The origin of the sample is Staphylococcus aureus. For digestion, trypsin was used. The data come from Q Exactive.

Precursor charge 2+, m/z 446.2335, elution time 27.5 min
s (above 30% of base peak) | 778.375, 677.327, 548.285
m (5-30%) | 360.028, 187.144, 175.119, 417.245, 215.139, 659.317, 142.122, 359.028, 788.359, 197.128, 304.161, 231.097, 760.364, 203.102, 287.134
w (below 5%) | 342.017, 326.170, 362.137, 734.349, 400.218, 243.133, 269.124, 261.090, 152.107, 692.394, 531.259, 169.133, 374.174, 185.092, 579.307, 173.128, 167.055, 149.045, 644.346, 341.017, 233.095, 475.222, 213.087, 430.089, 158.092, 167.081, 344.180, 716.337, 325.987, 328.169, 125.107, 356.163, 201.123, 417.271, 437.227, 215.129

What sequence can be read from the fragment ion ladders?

The precursor's neutral mass is 890.452 Da, given m/z 446.2335 and charge 2+.

Beginning at water plus a proton (19.018), read the y ions from the C-terminus:
y1 175.119: +156.101 = R
y2 304.161: +129.042 = E
y3 417.245: +113.084 = L/I
y4 548.285: +131.040 = M
y5 677.327: +129.042 = E
y6 778.375: +101.048 = T
Spacing between the final y ion and MH+: 113.08 = L/I

b series, N-terminal end first, starting from the mass of a proton (1.007):
b2 215.139: +214.132 = a gap that could be L/I + T
b3 344.180: +129.041 = E
b4 475.222: +131.042 = M
Gap from the last b ion to MH+ - H2O: 398.23 = a gap of unknown composition

Spectrum assigned to ITEMIER (calc. 890.453 Da). Telling L from I takes more than these masses.

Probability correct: 99%
Labelled peaks: 158.09 = y1-NH3, 175.12 = y1, 187.14 = a2, 197.13 = b2-H2O, 203.10 = int(TE-CO), 213.09 = int(TE-H2O), 215.14 = b2, 231.10 = int(TE), 233.10 = int(EM-CO), 243.13 = int(IE), 261.09 = int(EM), 287.13 = y2-NH3, 304.16 = y2, 326.17 = b3-H2O, 344.18 = b3, 356.16 = int(EMI-H2O), 362.14 = int(TEM), 374.17 = int(EMI), 400.22 = y3-NH3, 417.25 = y3, 437.23 = prec-H2O 2+, 475.22 = b4, 531.26 = y4-NH3, 548.29 = y4, 659.32 = y5-H2O, 677.33 = y5, 760.36 = y6-H2O, 778.38 = y6